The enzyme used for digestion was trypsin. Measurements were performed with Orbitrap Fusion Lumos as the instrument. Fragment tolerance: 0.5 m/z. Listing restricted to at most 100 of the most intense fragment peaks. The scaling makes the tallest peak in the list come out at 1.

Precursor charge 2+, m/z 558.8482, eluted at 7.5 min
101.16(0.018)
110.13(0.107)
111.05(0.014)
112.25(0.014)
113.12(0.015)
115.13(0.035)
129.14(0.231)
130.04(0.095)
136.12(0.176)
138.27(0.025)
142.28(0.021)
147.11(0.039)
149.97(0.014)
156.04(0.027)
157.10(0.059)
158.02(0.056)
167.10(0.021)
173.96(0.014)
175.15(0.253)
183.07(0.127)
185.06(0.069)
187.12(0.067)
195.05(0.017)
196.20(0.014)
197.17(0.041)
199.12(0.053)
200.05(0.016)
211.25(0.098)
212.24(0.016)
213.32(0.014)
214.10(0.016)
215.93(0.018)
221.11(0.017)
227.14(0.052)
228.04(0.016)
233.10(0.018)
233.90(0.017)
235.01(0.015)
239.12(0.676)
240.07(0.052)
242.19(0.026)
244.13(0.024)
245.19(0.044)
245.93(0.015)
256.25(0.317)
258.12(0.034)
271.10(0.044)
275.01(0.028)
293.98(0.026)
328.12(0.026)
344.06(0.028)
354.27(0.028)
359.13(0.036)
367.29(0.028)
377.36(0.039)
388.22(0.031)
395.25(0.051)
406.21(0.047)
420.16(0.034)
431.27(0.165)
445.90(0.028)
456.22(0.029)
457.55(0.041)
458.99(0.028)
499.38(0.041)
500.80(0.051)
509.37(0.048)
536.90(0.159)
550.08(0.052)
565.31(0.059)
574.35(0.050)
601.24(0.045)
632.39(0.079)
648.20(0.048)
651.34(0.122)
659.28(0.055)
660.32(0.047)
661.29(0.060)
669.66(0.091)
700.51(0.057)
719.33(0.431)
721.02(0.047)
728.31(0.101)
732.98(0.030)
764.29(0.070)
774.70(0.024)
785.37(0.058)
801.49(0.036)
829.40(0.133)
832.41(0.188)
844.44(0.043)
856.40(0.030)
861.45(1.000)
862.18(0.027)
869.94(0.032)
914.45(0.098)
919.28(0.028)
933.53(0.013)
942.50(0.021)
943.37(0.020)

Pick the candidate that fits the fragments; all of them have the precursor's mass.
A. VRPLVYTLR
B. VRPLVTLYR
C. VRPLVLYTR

Option A. b and y ions matched: 12 for A, 10 for B and 10 for C.

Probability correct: 99%
What each peak is: 136.12 = imm(Y); 157.10 = y1-H2O; 175.15 = y1; 239.12 = b2-NH3; 256.25 = b2; 271.10 = y2-NH3; 431.27 = y7²⁺; 565.31 = b5; 651.34 = y5; 728.31 = b6; 829.40 = b7; 844.44 = y7-NH3; 861.45 = y7; 914.45 = a8; 942.50 = b8